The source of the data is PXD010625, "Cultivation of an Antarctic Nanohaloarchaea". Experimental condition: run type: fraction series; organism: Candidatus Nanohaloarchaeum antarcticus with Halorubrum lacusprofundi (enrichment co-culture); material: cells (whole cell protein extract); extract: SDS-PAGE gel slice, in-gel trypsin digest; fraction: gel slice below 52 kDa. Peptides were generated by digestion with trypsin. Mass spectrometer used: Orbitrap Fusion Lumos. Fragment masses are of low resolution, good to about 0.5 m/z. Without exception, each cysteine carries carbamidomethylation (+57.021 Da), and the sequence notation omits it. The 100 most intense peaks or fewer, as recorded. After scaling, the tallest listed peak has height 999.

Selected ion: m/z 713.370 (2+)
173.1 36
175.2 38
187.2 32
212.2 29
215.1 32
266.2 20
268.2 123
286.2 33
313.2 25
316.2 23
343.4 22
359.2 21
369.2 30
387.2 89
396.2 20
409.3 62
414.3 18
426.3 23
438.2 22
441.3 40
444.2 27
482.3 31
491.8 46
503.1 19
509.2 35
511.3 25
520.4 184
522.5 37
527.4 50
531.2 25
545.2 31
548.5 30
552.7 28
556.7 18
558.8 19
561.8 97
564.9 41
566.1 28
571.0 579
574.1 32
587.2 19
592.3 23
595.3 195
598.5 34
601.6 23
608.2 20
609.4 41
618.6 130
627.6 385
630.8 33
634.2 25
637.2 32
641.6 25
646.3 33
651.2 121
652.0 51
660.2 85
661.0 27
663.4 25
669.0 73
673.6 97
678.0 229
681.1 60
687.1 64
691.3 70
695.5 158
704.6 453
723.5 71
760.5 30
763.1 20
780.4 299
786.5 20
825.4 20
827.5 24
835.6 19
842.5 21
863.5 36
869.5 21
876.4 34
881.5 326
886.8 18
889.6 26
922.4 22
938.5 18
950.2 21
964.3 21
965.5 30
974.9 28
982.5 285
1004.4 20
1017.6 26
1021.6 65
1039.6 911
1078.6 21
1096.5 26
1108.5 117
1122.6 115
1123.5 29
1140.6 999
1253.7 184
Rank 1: ATITGTTGKGEYAR
Posterior probability: 99%
Chemical formula: C60H100N18O22 | Calculated mass: 1424.7260 Da | Bond coverage: 11 of 13 | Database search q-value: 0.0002 | Order not shown by the fragments: G10-E11, Y12-A13
Interpreted peaks:
* 173.1 = b(2)
* 175.2 = y(1)
* 268.2 = b(3)-H2O
* 286.2 = b(3)
* 359.2 = a(4)
* 369.2 = b(4)-H2O
* 387.2 = b(4)
* 409.3 = y(3)
* 426.3 = b(5)-H2O
* 441.3 = y(8) 2+
* 444.2 = b(5)
* 520.4 = y(10) 2+
* 527.4 = b(6)-H2O
* 561.8 = y(11)-H2O 2+
* 571.0 = y(11) 2+
* 595.3 = y(5)
* 618.6 = y(12)-H2O 2+
* 627.6 = y(12) 2+
* 646.3 = b(7)
* 678.0 = y(13) 2+
* 704.6 = prec-H2O 2+
* 723.5 = y(6)
* 780.4 = y(7)
* 863.5 = y(8)-H2O
* 881.5 = y(8)
* 965.5 = y(9)-NH3
* 982.5 = y(9)
* 1017.6 = b(11)
* 1021.6 = y(10)-H2O
* 1039.6 = y(10)
* 1122.6 = y(11)-H2O
* 1140.6 = y(11)
* 1253.7 = y(12)